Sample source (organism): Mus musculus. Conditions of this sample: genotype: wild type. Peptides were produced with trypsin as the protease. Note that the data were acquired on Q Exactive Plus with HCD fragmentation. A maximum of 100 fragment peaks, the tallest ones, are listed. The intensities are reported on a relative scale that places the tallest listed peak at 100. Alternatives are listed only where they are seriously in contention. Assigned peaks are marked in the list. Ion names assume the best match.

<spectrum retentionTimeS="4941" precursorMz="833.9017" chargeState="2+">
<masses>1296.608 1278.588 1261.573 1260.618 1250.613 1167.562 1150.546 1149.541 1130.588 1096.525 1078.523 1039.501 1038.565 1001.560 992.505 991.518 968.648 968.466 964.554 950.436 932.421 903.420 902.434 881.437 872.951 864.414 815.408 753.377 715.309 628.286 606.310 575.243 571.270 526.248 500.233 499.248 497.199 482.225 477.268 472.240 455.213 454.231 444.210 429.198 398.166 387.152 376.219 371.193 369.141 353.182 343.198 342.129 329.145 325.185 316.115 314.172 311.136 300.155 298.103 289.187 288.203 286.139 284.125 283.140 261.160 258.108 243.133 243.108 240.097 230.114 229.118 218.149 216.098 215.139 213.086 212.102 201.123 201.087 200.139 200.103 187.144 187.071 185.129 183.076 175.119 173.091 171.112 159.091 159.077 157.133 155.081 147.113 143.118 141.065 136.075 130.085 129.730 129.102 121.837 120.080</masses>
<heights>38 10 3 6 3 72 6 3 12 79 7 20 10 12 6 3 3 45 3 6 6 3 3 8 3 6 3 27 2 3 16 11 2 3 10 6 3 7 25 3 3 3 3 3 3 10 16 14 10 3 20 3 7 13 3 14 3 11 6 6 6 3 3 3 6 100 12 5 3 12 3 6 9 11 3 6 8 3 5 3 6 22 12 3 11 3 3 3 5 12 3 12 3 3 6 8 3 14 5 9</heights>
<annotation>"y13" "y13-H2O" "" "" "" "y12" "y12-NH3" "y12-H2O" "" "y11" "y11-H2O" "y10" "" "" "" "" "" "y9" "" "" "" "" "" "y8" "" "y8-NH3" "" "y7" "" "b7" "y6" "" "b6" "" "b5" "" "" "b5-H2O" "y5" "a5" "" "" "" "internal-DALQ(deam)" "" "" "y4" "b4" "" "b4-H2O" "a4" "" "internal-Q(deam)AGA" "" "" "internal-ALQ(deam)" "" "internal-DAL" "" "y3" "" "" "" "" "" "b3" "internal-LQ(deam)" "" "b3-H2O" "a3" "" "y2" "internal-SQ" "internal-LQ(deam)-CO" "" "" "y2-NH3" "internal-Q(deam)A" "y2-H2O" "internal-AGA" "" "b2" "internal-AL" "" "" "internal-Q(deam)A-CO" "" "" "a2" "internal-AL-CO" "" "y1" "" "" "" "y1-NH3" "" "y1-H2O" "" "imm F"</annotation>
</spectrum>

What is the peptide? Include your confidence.
ADALQ(deam)AGASQFETSAAK
Posterior probability: 0.99

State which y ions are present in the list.
y1, y2, y3, y4, y5, y6, y7, y8, y9, y10, y11, y12 and y13.